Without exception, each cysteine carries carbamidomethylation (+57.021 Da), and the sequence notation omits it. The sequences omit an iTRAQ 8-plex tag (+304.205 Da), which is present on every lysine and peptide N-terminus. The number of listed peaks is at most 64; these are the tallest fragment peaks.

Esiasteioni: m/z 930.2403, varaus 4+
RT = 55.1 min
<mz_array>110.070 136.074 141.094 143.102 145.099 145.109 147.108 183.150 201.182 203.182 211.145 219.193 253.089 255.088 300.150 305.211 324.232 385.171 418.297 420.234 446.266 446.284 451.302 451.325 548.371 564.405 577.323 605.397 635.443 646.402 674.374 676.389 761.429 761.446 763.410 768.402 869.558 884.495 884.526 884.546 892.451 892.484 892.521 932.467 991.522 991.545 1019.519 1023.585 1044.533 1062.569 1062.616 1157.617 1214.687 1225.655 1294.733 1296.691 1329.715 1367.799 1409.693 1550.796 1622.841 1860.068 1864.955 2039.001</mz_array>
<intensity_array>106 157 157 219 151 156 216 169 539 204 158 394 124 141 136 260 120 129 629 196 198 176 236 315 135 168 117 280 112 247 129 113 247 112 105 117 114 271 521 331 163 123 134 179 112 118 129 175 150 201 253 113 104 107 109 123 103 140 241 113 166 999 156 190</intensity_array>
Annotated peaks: 110.070 [imm(H)] | 136.074 [imm(Y)] | 305.211 [whole tag] | 420.234 [b1] | 446.266 [y4] | 674.374 [y6] | 884.526 [y8] | 932.467 [b14-H2O 2+] | 1019.519 [b16 2+] | 1044.533 [b6] | 1157.617 [b7] | 1409.693 [b9] | 1622.841 [b11]
Best candidate: DNYAYLLHDVNTGTVGVVDPSEAVPIIDALSR
Assignment confidence: 90%
Modified residues: only the fixed ones | Monoisotopic mass: 3716.9204 Da | Intensity explained: 20% | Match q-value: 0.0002 | Observed mass: 3716.932 Da | Order taken from the database: N2-L6, H8-D9, V10-N11, T12-G16, V17-V24, P25-I26, I27-D28, A29-R32
Probable co-eluting peptide: LIDDMVAYALK/2 at m/z 930.54, with 564.405 [y2] | 635.443 [y3] | 991.545 [b6] | 1225.655 [b8] | 1296.691 [b9]

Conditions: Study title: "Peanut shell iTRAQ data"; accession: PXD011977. Species: Arachis hypogaea. The digesting enzyme was trypsin. Note that the instrument was TripleTOF 5600.